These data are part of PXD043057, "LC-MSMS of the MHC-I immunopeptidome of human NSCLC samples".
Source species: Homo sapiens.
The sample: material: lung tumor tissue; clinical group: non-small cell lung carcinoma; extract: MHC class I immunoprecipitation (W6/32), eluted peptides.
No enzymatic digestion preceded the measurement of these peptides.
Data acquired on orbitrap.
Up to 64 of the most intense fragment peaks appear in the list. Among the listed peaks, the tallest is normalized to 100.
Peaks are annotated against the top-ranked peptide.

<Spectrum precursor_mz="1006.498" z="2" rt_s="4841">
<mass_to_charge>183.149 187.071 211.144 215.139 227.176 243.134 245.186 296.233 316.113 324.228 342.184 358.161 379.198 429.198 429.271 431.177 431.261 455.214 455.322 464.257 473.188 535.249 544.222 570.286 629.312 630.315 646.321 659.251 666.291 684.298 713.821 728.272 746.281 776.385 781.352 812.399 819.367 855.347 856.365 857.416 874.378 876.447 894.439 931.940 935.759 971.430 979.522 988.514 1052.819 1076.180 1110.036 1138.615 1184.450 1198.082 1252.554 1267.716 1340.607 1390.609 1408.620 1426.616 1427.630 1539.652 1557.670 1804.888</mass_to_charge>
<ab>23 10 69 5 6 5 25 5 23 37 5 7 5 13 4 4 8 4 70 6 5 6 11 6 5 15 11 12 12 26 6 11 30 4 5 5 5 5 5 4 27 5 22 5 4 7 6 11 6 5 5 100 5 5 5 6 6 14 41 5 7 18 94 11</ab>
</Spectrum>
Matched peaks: 245.186 -> y2 +IL, 455.322 -> y4 +PL, 1138.615 -> y11, 187.071 -> b2 +AD, 316.113 -> b3 +E, 429.198 -> b4 +L, 544.222 -> b5 +D, 659.251 -> b6 +D, 746.281 -> b7 +S, 874.378 -> b8 +K, 971.430 -> b9 +P, 713.821 -> b14^2, 1557.670 -> b15 +M, 227.176 -> y2-H2O, 728.272 -> b7-H2O, 856.365 -> b8-H2O, 1408.620 -> b14-H2O, 1539.652 -> b15-H2O, 931.940 -> b18-H2O^2, 183.149 -> int. PL-CO, 211.144 -> int. PL, 215.139 -> int. EL-CO, 243.134 -> int. EL, 324.228 -> int. PLI, 342.184 -> int. MPL, 358.161 -> int. DEL, 379.198 -> int. PPPS, 431.177 -> int. LDDS, 473.188 -> int. DELD
Interpretation: ADELDDSKPPPSSSMPLIL (prob. 99%)
Theoretical neutral mass: 2010.9820 Da
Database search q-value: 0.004
Protein: Dystroglycan 1 (DAG1, Q14118)
Position in protein: 801-819
Measured neutral mass: 2010.981 Da